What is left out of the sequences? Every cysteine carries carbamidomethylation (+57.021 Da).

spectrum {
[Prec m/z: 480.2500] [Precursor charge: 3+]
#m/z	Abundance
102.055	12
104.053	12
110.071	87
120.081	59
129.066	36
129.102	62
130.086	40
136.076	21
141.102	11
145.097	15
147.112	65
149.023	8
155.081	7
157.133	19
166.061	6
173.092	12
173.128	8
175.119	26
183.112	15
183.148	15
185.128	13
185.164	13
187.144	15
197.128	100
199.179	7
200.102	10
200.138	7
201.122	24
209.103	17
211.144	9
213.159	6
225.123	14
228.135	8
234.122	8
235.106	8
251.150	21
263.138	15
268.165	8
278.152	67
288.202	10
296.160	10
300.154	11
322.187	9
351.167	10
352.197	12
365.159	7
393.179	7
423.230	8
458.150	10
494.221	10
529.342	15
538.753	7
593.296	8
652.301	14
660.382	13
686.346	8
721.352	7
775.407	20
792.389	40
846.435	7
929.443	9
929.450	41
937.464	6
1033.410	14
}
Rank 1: [-17.0265]-QIATLHAQVTDMK
Chance of being right: 99%
Formula: C62H103N17O20S; Calculated monoisotopic mass: 1437.7286 Da; Share of listed intensity explained: 63%; Observed mass: 1437.728 Da
Fragment annotation: {"104.053": "imm M", "110.071": "imm H", "129.102": "y1-H2O", "130.086": "y1-NH3", "145.097": "int AT-CO", "147.112": "y1", "155.081": "int AT-H2O", "157.133": "int IA-CO", "173.092": "int AT", "173.128": "int VT-CO", "183.112": "int VT-H2O", "185.128": "int IA", "197.128": "a2", "200.102": "int AQ", "200.138": "int QV-CO", "201.122": "int VT", "209.103": "int HA", "225.123": "b2", "228.135": "int QV", "251.150": "int LH", "268.165": "a3", "278.152": "y2", "296.160": "b3", "322.187": "int LHA", "352.197": "int TLH", "393.179": "y3", "593.296": "y5", "721.352": "y6", "792.389": "y7", "929.450": "y8"}

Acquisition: Sample from Rattus norvegicus. Sample conditions: material: bone marrow mesenchymal stem cells (lysate); pull-down: anti-IPO7 antibody; extract: immunoprecipitate. Proteins were subjected to digestion with trypsin. Spectra were acquired on Q Exactive. Fragment peaks have been charge-reduced to 1+ wherever their charge could be determined.